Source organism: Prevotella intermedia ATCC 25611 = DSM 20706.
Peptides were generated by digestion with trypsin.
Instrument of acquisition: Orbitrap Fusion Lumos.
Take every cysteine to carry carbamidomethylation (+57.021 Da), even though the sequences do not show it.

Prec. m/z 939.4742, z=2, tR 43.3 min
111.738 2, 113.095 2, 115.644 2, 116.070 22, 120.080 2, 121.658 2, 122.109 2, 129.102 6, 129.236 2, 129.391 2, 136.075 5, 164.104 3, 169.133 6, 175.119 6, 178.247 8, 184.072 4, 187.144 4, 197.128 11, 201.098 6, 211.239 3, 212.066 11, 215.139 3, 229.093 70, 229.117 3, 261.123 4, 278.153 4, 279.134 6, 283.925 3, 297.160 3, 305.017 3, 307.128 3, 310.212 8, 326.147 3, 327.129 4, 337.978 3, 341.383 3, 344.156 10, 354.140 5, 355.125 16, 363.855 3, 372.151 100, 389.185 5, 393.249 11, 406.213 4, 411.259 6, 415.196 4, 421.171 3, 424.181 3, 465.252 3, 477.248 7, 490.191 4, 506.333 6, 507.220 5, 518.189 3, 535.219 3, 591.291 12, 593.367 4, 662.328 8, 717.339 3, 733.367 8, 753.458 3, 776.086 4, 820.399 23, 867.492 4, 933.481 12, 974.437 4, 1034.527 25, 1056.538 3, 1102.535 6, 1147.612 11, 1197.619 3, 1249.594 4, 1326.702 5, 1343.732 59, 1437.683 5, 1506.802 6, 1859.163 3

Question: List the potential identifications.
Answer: NNEYPLITISAANAQMK
Chance of being right: 99%

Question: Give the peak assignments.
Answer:
278.153 → y2
406.213 → y3
477.248 → y4
591.291 → y5
662.328 → y6
733.367 → y7
820.399 → y8
933.481 → y9
1034.527 → y10
1147.612 → y11
229.093 → b2
129.102 → y1-18
261.123 → y2-17
389.185 → y3-17
212.066 → b2-17
201.098 → a2
344.156 → internal SAAN
136.075 → immonium Y

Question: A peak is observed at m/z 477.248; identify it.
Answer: m/z 477.248 represents y4, namely the last 4 residues (AQMK), charge 1+.

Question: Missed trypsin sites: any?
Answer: None were missed.

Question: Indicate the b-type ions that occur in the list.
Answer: b2.

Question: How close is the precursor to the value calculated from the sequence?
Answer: We calculate m/z 939.4749, so the error is -0.8 ppm.